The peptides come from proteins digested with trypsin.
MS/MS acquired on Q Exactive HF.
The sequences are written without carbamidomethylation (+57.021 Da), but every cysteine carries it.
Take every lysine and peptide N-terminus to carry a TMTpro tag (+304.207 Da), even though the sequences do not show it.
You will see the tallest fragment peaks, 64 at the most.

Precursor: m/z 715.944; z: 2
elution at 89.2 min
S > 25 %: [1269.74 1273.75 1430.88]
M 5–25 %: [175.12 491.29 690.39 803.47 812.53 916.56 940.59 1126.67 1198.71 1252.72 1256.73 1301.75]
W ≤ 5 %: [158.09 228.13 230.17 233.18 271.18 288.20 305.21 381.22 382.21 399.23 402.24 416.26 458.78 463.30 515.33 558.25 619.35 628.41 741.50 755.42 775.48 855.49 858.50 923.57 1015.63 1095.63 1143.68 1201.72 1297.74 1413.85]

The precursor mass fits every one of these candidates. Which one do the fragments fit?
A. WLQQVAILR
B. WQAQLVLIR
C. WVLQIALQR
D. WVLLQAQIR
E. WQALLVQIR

E

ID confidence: secure
Fragment annotation: 175.12 y(1)+ +R; 288.20 y(2)+ +I; 416.26 y(3)+ +Q; 515.33 y(4)+ +V; 628.41 y(5)+ +L; 741.50 y(6)+ +L; 812.53 y(7)+ +A; 940.59 y(8)+ +Q; 491.29 b(1)+ +W; 619.35 b(2)+ +Q; 690.39 b(3)+ +A; 803.47 b(4)+ +L; 916.56 b(5)+ +L; 1015.63 b(6)+ +V; 1143.68 b(7)+ +Q; 158.09 y(1)-NH3+; 271.18 y(2)-NH3+; 399.23 y(3)-NH3+; 923.57 y(8)-NH3+; 463.30 a(1)+; 775.48 a(4)+; 1430.88 p+; 305.21 tag ion